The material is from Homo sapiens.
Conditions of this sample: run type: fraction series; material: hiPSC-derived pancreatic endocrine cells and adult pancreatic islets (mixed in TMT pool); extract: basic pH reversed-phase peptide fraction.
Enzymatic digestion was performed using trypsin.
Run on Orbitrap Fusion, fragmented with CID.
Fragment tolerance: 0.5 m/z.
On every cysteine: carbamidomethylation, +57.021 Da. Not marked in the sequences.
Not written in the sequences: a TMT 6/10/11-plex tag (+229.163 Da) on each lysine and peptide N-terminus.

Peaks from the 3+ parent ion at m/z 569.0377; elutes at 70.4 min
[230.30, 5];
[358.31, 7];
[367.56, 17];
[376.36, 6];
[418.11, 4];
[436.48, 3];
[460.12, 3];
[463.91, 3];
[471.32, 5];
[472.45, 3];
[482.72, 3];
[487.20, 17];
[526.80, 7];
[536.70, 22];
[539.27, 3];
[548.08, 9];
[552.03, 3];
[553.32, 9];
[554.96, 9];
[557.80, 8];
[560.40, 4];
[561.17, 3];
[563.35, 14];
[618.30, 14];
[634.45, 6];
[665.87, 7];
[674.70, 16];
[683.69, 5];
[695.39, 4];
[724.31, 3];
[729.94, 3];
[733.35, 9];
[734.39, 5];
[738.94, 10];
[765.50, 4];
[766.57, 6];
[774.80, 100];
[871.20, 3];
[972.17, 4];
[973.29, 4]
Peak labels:
376.36  y1
367.56  y2²⁺
536.70  y5²⁺
618.30  y6²⁺
674.70  y7²⁺
471.32  b2
634.45  b3
563.35  precursor-H2O³⁺
Top hit: QIYPQLKK
Confidence: very high, 99%
Also possible: -
Mods: only the fixed ones; Chemical formula: C72[13C]12H140N15[15N]3O18; Precursor error: +0.4 ppm; Matched intensity: 27%; Backbone bonds with an ion: 5 of 7; Protein match: 3-hydroxyisobutyryl-CoA hydrolase, mitochondrial (HIBCH, Q6NVY1); Protein's organism: Homo sapiens; Neutral mass: 1704.091 Da; Residues the ladder does not order: P4-L6